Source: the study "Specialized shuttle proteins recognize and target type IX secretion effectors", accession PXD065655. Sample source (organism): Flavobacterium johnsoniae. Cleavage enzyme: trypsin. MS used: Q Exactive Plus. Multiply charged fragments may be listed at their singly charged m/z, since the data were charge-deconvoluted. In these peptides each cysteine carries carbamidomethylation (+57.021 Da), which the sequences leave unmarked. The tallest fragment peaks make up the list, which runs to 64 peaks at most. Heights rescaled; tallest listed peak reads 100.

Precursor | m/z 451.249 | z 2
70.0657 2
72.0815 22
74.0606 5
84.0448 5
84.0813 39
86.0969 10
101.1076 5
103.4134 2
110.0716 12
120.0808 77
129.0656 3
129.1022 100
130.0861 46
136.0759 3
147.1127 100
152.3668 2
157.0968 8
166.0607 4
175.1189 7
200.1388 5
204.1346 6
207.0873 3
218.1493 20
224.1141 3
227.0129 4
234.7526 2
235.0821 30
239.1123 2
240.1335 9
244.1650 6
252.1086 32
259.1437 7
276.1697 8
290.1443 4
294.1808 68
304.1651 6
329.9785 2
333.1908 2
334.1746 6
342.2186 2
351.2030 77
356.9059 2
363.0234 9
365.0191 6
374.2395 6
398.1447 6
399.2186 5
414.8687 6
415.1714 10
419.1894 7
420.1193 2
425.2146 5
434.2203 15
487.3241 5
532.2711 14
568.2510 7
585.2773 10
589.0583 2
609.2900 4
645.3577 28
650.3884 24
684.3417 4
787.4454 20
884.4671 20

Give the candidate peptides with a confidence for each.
{"NHYIGVAK": "confident, 99%"}

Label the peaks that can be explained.
72.0815 immonium V, 84.0813 immonium K-NH3, 86.0969 immonium L/I, 101.1076 immonium K, 110.0716 immonium H, 129.1022 y1-H2O, 130.0861 y1-NH3, 136.0759 immonium Y, 147.1127 y1, 200.1388 y2-H2O, 218.1493 y2, 224.1141 a2, 235.0821 b2-NH3, 244.1650 y5++, 252.1086 b2, 334.1746 internal YIG, 374.2395 y4, 398.1447 b3-NH3, 415.1714 b3, 487.3241 y5, 568.2510 b5-NH3, 585.2773 b5, 650.3884 y6, 684.3417 b6, 787.4454 y7

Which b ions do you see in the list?
b2, b3, b5 and b6.

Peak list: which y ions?
y1, y2, y4, y5, y6 and y7.